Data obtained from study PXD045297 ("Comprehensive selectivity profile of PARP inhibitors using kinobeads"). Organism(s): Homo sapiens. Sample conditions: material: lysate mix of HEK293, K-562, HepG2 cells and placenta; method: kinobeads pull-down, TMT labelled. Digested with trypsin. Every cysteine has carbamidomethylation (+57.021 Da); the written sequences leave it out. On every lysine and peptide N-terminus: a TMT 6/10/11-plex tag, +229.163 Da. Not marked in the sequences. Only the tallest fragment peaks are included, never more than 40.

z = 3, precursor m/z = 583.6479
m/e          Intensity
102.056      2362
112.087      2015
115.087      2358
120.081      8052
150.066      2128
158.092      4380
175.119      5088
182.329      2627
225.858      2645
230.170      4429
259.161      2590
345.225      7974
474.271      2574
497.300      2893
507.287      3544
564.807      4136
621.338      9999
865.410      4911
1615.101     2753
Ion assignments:
* 175.119 = y1
* 345.225 = y3
* 474.271 = y4
* 621.338 = y5
* 865.410 = y7
* 507.287 = b6++
* 564.807 = b7++
* 158.092 = y1-NH3
* 497.300 = b2-NH3
* 102.056 = imm. E
* 112.087 = imm. R-NH3
* 120.081 = imm. F
* 230.170 = intact tag
Likeliest peptide: RQWALEDFEIGR, 0.99
Modifications: only the fixed ones; Precursor error: +0.6 ppm; Bond coverage: 6 of 11; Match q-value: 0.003; Protein: Aurora kinase A (AURKA, O14965); Location: 126-137; Measured neutral mass: 1747.922 Da